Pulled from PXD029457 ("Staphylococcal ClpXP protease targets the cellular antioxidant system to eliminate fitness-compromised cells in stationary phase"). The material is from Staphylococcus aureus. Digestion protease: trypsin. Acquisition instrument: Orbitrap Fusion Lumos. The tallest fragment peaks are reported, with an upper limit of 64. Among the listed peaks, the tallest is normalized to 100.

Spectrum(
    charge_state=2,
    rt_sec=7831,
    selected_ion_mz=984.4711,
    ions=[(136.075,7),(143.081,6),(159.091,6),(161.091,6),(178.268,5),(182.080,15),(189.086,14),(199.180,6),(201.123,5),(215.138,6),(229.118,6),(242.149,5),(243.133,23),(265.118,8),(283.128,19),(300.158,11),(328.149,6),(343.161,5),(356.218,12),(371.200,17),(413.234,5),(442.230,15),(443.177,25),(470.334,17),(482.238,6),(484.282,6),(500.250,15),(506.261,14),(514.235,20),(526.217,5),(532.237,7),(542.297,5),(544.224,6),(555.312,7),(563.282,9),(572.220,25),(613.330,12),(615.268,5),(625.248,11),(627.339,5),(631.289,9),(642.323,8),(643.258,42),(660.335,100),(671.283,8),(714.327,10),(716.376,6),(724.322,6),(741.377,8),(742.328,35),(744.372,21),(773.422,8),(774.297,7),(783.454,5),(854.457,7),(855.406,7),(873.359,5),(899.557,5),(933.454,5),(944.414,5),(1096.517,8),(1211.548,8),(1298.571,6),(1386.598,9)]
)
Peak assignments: 182.08 (y1 +Y) | 283.13 (y2 +T) | 243.13 (b2 +LE) | 356.22 (b3 +L) | 542.30 (b4 +W) | 613.33 (b5 +A) | 744.37 (b6 +M) | 265.12 (y2-H2O) | 215.14 (a2) | 716.38 (a6) | 136.08 (imm(Y)) | 159.09 (imm(W))
Sequence: LELWAMPTEDEAVISTY
ID confidence: 0.99
Could also be: none in contention
Modified residues: none; Elemental formula: C89H134N18O30S; Monoisotopic mass: 1966.9234 Da; Source protein: Protein/nucleic acid deglycase HchA (hchA, P64312); Neutral mass: 1966.928 Da